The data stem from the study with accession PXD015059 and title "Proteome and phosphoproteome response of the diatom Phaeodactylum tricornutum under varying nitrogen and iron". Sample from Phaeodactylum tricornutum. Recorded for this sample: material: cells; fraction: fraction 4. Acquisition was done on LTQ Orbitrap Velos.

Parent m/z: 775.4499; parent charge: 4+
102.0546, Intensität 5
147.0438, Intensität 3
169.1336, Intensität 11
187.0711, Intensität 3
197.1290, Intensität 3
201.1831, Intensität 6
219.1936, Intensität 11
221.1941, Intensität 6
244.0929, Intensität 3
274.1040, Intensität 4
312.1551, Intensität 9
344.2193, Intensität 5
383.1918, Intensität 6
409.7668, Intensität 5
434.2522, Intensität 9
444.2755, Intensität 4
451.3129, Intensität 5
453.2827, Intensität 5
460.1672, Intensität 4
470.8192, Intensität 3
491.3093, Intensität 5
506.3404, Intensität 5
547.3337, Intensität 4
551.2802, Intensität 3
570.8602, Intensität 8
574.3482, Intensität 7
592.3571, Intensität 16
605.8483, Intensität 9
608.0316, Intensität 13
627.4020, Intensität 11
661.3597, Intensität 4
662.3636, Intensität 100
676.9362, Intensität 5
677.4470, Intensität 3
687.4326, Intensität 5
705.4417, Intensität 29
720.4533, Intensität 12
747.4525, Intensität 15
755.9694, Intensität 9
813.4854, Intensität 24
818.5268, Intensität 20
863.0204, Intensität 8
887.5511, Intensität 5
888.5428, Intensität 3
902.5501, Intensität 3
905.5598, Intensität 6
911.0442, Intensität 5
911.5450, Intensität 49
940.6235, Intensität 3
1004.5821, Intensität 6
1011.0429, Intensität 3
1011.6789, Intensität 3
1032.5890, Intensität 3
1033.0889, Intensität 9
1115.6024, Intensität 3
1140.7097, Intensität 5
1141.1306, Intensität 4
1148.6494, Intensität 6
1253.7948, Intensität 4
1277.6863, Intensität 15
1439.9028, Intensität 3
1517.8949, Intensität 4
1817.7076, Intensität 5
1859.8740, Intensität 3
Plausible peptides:
  [iTRAQ8plex]-SVTILSEGGEPVDASVIEAGK[iTRAQ8plex]K[iTRAQ8plex], confident
Mods: an iTRAQ 8-plex tag on the N-terminus, an iTRAQ 8-plex tag on K21 and an iTRAQ 8-plex tag on K22
Error: +2.1 ppm
Bonds covered: 19 of 21
Residues whose order the peaks leave open: S1-V2, G20-K21
Fragment matches: 451.31 is y1, 940.62 is y3, 470.82 is y3²⁺, 1011.68 is y4, 506.34 is y4²⁺, 1140.71 is y5, 570.86 is y5²⁺, 1253.79 is y6, 627.40 is y6²⁺, 676.94 is y7²⁺, 1439.90 is y8, 720.45 is y8²⁺, 755.97 is y9²⁺, 813.49 is y10²⁺, 863.02 is y11²⁺, 911.55 is y12²⁺, 608.03 is y12³⁺, 1004.58 is y14²⁺, 1033.09 is y15²⁺, 1141.13 is y17²⁺, 491.31 is b2, 592.36 is b3, 705.44 is b4, 818.53 is b5, 905.56 is b6, 1148.65 is b9, 1277.69 is b10, 747.45 is y9-NH3²⁺, 902.55 is y12-H2O²⁺, 574.35 is b3-H2O, 687.43 is b4-H2O, 887.55 is b6-H2O, 677.45 is a4, 169.13 is internal PV-CO, 187.07 is internal EG, 197.13 is internal PV, 244.09 is internal EGG, 274.10 is internal SEG, 312.16 is internal PVD, 383.19 is internal GEPV, 102.05 is Imm-E, 888.54 is b6-H2O+i